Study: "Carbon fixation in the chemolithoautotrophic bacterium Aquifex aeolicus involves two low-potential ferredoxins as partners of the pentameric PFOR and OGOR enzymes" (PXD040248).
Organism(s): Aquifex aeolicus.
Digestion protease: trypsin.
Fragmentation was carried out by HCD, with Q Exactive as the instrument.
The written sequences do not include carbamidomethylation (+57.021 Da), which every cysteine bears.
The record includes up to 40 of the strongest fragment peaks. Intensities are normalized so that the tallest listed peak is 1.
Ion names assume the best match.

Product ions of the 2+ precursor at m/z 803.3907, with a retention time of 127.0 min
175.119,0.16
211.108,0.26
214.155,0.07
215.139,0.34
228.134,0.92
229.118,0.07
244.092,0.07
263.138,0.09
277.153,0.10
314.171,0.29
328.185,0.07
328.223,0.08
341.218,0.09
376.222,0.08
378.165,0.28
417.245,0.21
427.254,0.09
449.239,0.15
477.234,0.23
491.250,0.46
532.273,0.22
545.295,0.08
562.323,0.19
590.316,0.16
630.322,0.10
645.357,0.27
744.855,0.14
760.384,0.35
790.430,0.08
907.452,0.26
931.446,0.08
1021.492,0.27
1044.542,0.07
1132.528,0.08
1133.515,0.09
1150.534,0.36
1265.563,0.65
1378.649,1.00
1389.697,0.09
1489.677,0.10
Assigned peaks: 175.119 = y1 | 417.245 = y3 | 532.273 = y4 | 645.357 = y5 | 760.384 = y6 | 907.452 = y7 | 1021.492 = y8 | 1150.534 = y9 | 1265.563 = y10 | 1378.649 = y11 | 228.134 = b2 | 341.218 = b3 | 1132.528 = y9-H2O | 1133.515 = y9-NH3 | 1489.677 = y12-NH3 | 744.855 = y12-H2O(2+) | 211.108 = b2-NH3 | 229.118 = internal-LD | 244.092 = internal-EN
Ranking:
1) VQLDENFDIDLER, probability 99%
Modified residues: none
Formula: C69H108N18O26
Backbone bonds with an ion: 10 of 12
Protein: Histidinol-phosphate aminotransferase (hisC, O67857)
Order not fixed by the main ion series: V1-Q2, L11-E12